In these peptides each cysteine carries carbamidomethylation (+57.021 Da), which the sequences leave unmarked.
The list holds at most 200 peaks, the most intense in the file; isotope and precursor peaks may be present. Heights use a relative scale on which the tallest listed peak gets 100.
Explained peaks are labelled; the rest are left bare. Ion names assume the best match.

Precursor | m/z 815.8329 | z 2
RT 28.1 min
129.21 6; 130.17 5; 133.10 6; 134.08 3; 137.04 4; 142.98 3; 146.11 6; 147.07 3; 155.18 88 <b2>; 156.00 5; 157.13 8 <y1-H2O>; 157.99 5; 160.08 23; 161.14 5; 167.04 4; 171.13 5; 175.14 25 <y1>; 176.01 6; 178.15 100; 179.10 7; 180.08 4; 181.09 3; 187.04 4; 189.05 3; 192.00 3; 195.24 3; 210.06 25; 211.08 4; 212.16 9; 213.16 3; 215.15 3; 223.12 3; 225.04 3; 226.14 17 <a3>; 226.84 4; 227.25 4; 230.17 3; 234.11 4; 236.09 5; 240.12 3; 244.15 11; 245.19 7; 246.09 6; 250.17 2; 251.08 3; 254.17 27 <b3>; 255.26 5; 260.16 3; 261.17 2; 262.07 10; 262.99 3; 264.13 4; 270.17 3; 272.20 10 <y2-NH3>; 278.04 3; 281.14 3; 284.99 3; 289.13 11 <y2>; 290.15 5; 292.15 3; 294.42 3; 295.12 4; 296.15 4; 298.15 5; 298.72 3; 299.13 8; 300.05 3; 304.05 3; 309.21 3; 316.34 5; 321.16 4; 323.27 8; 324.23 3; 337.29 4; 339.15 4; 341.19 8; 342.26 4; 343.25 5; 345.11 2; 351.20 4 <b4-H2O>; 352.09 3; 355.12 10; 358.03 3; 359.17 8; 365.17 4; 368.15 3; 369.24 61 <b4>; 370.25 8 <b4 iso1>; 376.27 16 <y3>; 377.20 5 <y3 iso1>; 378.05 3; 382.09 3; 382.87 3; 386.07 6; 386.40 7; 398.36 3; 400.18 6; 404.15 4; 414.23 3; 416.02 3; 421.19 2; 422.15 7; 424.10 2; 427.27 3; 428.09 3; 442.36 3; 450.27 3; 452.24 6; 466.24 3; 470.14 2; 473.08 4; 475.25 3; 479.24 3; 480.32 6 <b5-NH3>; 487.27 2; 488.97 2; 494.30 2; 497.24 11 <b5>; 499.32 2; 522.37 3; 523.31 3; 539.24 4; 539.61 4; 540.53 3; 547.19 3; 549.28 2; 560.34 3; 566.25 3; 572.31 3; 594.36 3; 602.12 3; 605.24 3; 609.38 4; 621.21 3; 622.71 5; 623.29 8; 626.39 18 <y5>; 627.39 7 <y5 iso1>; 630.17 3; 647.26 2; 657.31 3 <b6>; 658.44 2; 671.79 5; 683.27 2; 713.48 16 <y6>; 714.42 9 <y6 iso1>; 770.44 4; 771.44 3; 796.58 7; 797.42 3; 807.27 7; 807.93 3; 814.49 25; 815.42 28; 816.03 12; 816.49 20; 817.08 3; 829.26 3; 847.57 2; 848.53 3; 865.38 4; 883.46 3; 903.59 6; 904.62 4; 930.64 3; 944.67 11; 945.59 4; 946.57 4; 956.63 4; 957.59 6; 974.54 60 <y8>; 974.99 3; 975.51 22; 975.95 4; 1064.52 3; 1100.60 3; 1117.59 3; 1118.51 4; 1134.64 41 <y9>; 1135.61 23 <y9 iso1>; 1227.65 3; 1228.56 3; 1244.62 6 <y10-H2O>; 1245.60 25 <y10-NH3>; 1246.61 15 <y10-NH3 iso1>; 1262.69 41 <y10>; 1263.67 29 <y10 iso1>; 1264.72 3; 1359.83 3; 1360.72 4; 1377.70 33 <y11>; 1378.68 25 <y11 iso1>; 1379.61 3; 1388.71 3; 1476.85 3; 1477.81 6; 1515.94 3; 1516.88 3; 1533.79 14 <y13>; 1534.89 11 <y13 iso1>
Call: PGVDQCCTSSYSNR (firm)
Calculated monoisotopic mass: 1629.6512 Da
Error: +0.1 ppm
Cleavages seen: 11 of 13
Peptide ends: one end was not made by the enzyme
Residues the ladder does not order: C7-T8, S10-Y11

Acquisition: The proteins were cleaved with trypsin. MS2 fragmentation method: HCD. MS2 resolution: low (0.5 m/z tolerance).